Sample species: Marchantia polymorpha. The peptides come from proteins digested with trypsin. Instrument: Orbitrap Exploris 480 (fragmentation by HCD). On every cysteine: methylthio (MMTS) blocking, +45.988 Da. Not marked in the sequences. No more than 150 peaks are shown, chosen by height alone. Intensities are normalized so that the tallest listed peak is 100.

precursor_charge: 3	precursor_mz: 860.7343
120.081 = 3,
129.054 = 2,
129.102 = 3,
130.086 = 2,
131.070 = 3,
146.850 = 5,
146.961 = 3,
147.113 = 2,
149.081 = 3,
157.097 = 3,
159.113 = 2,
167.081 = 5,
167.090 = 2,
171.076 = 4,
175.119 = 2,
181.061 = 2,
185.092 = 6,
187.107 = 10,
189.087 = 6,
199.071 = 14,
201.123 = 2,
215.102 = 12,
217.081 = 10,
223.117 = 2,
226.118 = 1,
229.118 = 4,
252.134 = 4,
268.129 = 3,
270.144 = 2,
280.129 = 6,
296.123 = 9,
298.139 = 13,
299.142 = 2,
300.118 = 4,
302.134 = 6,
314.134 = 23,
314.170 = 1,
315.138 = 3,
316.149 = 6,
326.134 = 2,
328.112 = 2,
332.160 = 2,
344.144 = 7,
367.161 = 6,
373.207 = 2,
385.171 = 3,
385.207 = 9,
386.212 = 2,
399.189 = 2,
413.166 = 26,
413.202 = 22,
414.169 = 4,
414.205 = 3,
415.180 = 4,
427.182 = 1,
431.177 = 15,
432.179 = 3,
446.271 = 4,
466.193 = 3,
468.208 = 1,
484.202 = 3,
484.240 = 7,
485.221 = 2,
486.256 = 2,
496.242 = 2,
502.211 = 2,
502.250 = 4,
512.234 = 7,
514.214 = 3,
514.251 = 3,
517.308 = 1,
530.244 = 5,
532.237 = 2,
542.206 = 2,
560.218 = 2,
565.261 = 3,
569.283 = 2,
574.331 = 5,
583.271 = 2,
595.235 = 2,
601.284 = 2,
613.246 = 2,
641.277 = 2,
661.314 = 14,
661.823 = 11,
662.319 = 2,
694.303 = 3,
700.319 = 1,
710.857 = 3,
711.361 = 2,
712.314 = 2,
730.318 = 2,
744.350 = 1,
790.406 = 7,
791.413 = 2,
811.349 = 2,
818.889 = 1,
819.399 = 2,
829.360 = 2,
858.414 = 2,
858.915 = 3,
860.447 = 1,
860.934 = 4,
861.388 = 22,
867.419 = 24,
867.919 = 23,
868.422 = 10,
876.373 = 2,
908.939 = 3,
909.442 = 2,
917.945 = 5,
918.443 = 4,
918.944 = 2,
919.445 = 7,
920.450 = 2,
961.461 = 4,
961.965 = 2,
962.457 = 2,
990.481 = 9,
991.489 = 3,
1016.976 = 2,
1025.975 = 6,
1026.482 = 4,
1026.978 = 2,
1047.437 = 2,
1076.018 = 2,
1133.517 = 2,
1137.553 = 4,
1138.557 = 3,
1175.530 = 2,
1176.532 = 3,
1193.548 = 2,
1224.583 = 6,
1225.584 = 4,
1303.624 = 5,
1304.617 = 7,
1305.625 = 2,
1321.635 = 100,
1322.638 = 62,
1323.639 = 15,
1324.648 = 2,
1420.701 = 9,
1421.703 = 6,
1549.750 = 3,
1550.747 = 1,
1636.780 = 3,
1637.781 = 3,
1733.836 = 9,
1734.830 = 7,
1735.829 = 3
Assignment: ESVDVESTPSEVPSFAEESGAGNKK
Conf.: firm, 99%
PTMs: none
Error: -2.5 ppm
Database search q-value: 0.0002
Neutral mass: 2579.181 Da
Order not shown by the fragments: E1-S2, E18-S19, G22-K24
Peak labels: 120.08 = immonium F; 129.10 = y1-H2O; 130.09 = y1-NH3; 147.11 = y1; 157.10 = PS-CO internal; 159.11 = SV-CO internal; 167.08 = PS-H2O internal; 185.09 = PS internal; 187.11 = SV internal; 189.09 = a2; 199.07 = b2-H2O; 201.12 = VE-CO internal; 215.10 = VD internal; 217.08 = b2; 229.12 = VE internal; 296.12 = PSE-H2O internal; 298.14 = b3-H2O; 299.14 = b3-H2O isotope; 302.13 = SVD internal; 314.13 = PSE internal; 314.17 = VDV internal; 315.14 = PSE internal isotope; 316.15 = b3; 326.13 = DVE-H2O internal; 332.16 = PSF internal; 344.14 = DVE internal; 413.17 = b4-H2O; 413.20 = PSEV internal; 414.17 = b4-H2O isotope; 414.21 = PSEV internal isotope; 415.18 = ESTP internal; 431.18 = b4; 432.18 = b4 isotope; 446.27 = y4; 502.25 = a5; 512.23 = b5-H2O; 517.31 = y5; 530.24 = b5; 532.24 = PSFAE internal; 569.28 = y11²⁺; 574.33 = y6; 641.28 = b6-H2O; 661.31 = y13²⁺; 710.86 = y14²⁺; 711.36 = y14²⁺ isotope; 790.41 = y8; 791.41 = y8 isotope; 818.89 = y16²⁺; 829.36 = b8-H2O; 858.41 = y17-H2O²⁺; 858.92 = y17-NH3²⁺; 867.42 = y17²⁺; 867.92 = y17²⁺ isotope; 868.42 = y17²⁺ 2nd isotope; 908.94 = y18-H2O²⁺; 909.44 = y18-H2O²⁺ isotope; 917.95 = y18²⁺; 918.44 = y18²⁺ isotope; 918.94 = y18²⁺ 2nd isotope; 919.45 = y9; 920.45 = y9 isotope; 961.46 = y19²⁺; 961.97 = y19²⁺ isotope; 990.48 = y10; 991.49 = y10 isotope; 1016.98 = y20-H2O²⁺; 1025.98 = y20²⁺; 1026.48 = y20²⁺ isotope; 1026.98 = y20²⁺ 2nd isotope; 1137.55 = y11; 1138.56 = y11 isotope; 1224.58 = y12; 1225.58 = y12 isotope; 1303.62 = y13-H2O; 1304.62 = y13-NH3; 1305.63 = y13-NH3 isotope; 1321.64 = y13; 1322.64 = y13 isotope; 1323.64 = y13 2nd isotope; 1324.65 = y13 3rd isotope; 1420.70 = y14; 1421.70 = y14 isotope; 1549.75 = y15; 1550.75 = y15 isotope; 1636.78 = y16; 1637.78 = y16 isotope; 1733.84 = y17; 1734.83 = y17 isotope; 1735.83 = y17 2nd isotope